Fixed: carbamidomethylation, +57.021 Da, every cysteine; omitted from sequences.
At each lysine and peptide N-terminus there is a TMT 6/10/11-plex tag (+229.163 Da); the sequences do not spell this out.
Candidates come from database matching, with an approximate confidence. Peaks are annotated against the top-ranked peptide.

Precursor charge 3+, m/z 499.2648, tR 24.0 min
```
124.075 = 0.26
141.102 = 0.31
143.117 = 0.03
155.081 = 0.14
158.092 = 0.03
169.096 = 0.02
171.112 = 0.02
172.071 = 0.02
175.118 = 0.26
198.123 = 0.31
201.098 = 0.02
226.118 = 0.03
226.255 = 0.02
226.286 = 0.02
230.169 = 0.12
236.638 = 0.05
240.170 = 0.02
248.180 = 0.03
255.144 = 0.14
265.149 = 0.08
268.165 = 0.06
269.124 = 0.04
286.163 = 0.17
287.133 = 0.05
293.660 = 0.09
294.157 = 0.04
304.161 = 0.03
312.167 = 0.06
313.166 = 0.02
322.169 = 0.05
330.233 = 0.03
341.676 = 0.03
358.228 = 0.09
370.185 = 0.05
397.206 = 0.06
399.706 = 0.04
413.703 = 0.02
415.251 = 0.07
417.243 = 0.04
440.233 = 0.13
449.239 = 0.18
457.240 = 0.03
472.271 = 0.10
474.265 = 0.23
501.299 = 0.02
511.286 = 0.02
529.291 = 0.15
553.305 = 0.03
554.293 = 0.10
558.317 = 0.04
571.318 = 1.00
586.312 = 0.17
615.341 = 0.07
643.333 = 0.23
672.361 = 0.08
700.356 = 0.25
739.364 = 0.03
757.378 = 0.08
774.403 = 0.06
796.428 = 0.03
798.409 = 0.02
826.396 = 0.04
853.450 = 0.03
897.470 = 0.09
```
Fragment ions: S[-18.0106]V-CO internal 141.102 | GI-CO internal 143.117 | PG internal 155.081 | y1-NH3 158.092 | S[-18.0106]V internal 169.096 | GI internal 171.112 | GGG internal 172.071 | y1 175.118 | GS[-18.0106]V internal 226.118 | whole tag 230.169 | PGI internal 268.165 | y5++ 286.163 | y2-NH3 287.133 | y2 304.161 | a1 330.233 | b1 358.228 | PGIE internal 397.206 | b2 415.251 | y3 417.243 | y4-NH3 457.240 | b3 472.271 | y4 474.265 | a4 501.299 | b4-H2O 511.286 | b4 529.291 | y5-H2O 553.305 | y5-NH3 554.293 | a5 558.317 | y5 571.318 | b5 586.312 | a6 615.341 | b6 643.333 | a7 672.361 | b7 700.356 | b8-H2O 739.364 | b8 757.378 | y8 796.428 | b9 826.396 | y9 853.450
Match: QGGGGGGGS[-18.0106]VPGIER
Probability correct: 85%
Competing matches: none in contention
Mods: dehydration on S9; Formula: C59[13C]4H103N20[15N]O21; Precursor mass error: -1.1 ppm; Intensity explained: 69%; Bonds covered: 14 of 14; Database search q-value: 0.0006; Protein match: Heterogeneous nuclear ribonucleoprotein M (HNRNPM, P52272); Protein positions: 389-403; Species: Homo sapiens; Measured neutral mass: 1494.773 Da

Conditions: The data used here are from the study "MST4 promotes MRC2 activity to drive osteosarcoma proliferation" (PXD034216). Sampled organism(s): Homo sapiens. The sample: strain: SaOS-2; material: osteosarcoma cells; tmt mix: MST4 overexpression and empty vector control, three replicates each. The proteins underwent trypsin digestion. MS instrument: Orbitrap Fusion | fragmentation: HCD.